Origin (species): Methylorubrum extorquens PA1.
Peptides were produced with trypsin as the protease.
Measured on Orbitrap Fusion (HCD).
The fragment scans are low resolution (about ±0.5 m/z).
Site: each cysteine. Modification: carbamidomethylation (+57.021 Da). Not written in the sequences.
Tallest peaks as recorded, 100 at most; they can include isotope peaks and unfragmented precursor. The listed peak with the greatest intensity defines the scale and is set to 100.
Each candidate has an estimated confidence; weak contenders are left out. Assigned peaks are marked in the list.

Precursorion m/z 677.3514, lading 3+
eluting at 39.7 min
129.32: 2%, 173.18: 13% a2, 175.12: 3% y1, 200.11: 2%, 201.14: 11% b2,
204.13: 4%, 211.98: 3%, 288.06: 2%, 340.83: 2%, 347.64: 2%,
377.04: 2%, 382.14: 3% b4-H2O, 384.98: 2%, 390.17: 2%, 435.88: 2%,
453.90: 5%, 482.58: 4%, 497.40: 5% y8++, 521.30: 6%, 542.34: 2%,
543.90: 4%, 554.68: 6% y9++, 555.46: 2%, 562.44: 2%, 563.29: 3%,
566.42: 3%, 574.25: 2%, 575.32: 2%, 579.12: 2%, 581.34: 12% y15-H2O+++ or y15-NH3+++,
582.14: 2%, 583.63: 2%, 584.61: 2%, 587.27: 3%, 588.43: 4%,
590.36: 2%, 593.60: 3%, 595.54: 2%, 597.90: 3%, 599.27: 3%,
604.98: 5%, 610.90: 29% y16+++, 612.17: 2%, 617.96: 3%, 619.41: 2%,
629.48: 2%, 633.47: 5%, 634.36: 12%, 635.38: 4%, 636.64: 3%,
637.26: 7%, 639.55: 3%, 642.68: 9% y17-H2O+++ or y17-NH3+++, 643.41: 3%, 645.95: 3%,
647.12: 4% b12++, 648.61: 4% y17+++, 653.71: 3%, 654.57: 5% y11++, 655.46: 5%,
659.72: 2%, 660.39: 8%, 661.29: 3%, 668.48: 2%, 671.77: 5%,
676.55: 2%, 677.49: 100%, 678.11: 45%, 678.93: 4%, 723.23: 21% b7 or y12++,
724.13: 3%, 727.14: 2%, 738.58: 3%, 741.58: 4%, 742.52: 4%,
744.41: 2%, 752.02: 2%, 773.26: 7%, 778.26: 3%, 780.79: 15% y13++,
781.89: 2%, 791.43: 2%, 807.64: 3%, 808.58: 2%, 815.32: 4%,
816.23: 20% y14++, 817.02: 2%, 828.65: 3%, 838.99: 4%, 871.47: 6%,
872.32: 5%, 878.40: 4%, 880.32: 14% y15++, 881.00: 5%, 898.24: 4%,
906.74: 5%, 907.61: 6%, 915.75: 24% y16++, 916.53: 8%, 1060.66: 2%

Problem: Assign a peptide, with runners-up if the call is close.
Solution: SLAQADHAENRVVTSIYR
Confidence: 98%
Other possibilities: -

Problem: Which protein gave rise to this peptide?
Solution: Glycosyltransferase family 2 protein (KEC54_09145, A0AAX3WJI7), residues 145 to 162 (other genes whose proteins hold it: 2).

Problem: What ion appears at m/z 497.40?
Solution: At m/z 497.40: y8++, corresponding to the last 8 residues (RVVTSIYR), charge 2+.

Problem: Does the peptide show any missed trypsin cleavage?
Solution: missed=1; after R11.

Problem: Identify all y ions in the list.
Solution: y1, y8, y9, y11, y13, y14, y15, y16 and y17.